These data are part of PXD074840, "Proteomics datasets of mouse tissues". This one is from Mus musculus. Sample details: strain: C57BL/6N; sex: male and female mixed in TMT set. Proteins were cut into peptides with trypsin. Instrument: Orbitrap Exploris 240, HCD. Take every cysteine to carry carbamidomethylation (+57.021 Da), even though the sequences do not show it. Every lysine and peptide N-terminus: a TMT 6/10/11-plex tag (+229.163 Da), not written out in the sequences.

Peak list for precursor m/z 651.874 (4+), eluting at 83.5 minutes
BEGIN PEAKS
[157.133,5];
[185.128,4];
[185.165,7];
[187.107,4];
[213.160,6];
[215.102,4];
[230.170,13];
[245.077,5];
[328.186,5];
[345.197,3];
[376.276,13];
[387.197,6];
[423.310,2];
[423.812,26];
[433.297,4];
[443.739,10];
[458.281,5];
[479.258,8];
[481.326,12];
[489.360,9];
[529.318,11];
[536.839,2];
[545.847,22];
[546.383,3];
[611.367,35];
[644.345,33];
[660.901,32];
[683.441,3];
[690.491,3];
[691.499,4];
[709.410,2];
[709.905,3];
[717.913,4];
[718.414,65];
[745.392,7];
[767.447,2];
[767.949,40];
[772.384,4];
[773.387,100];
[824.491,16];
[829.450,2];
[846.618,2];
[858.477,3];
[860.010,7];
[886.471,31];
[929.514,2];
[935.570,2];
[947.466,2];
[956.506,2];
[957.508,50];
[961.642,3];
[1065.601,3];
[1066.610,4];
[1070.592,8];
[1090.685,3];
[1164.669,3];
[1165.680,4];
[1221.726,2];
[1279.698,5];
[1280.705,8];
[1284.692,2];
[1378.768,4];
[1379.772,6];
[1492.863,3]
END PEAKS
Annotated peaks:
| m/z | ion |
|---|---|
| 376.276 | y1 |
| 489.360 | y2 |
| 846.618 | y3 |
| 423.812 | y3²⁺ |
| 961.642 | y4 |
| 481.326 | y4²⁺ |
| 1090.685 | y5 |
| 545.847 | y5²⁺ |
| 1221.726 | y6 |
| 611.367 | y6²⁺ |
| 660.901 | y7²⁺ |
| 718.414 | y8²⁺ |
| 767.949 | y9²⁺ |
| 824.491 | y10²⁺ |
| 860.010 | y11²⁺ |
| 345.197 | b1 |
| 458.281 | b2 |
| 529.318 | b3 |
| 644.345 | b4 |
| 773.387 | b5 |
| 886.471 | b6 |
| 957.508 | b7 |
| 1070.592 | b8 |
| 1284.692 | b10 |
| 536.839 | y5-H2O²⁺ |
| 709.410 | y8-H2O²⁺ |
| 709.905 | y8-NH3²⁺ |
| 1065.601 | y15-NH3²⁺ |
| 745.392 | a5 |
| 858.477 | a6 |
| 929.514 | a7 |
| 157.133 | internal LA-CO |
| 185.128 | internal LA |
| 185.165 | internal LV-CO |
| 187.107 | internal VD-CO |
| 213.160 | internal LV |
| 215.102 | internal VD |
| 245.077 | internal DE |
| 328.186 | internal LVD |
| 230.170 | tag ion |
Sequence: DLADELALVDVMEDKLK (99%)
Modifications: only the fixed ones; Calculated monoisotopic mass: 2603.4700 Da; Organism: Mus musculus; Measured neutral mass: 2603.467 Da